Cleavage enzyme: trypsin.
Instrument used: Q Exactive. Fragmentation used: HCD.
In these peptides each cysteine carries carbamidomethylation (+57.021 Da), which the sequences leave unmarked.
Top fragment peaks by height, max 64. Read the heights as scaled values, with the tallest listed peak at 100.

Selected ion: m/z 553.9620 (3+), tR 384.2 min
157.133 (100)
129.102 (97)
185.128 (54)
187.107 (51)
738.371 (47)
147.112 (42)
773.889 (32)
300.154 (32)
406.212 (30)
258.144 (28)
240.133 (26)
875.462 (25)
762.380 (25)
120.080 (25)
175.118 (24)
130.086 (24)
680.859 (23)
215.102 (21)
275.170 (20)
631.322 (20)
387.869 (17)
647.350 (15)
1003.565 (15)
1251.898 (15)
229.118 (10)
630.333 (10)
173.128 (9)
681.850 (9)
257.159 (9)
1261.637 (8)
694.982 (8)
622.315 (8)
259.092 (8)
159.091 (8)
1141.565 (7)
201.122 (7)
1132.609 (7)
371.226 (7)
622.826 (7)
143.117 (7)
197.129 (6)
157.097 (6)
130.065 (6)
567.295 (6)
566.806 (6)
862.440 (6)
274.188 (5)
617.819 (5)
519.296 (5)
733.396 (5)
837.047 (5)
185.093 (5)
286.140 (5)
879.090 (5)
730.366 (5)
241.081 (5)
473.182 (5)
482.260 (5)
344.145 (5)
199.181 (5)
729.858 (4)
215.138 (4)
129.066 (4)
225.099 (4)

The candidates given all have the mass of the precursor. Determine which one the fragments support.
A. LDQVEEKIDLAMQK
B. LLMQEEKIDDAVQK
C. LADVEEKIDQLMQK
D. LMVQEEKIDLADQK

C; LADVEEKIDQLMQK. The number of matched b and y ions is 5 for A, 3 for B, 18 for C and 3 for D.

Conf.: strong, 90%
Fragment ions: 157.133 [a2], 129.102 [y1-H2O], 185.128 [b2], 187.107 [int DV-CO], 738.371 [y12++], 147.112 [y1], 773.889 [y13++], 300.154 [b3], 406.212 [y3], 258.144 [y2-NH3], 875.462 [y7], 762.380 [y6], 130.086 [y1-NH3], 680.859 [y11++], 215.102 [int DV], 275.170 [y2], 631.322 [y10++], 647.350 [y5], 1003.565 [y8], 229.118 [int VE], 630.333 [y5-NH3], 257.159 [y2-H2O], 1261.637 [y10], 622.315 [y10-H2O++], 259.092 [int EE], 1141.565 [b10], 201.122 [int VE-CO], 1132.609 [y9], 371.226 [int EKI], 566.806 [y9++], 519.296 [y4], 286.140 [int ADV], 730.366 [y12-NH3++ M+1], 241.081 [int EE-H2O], 473.182 [int DVEE], 344.145 [int DVE], 729.858 [y12-NH3++]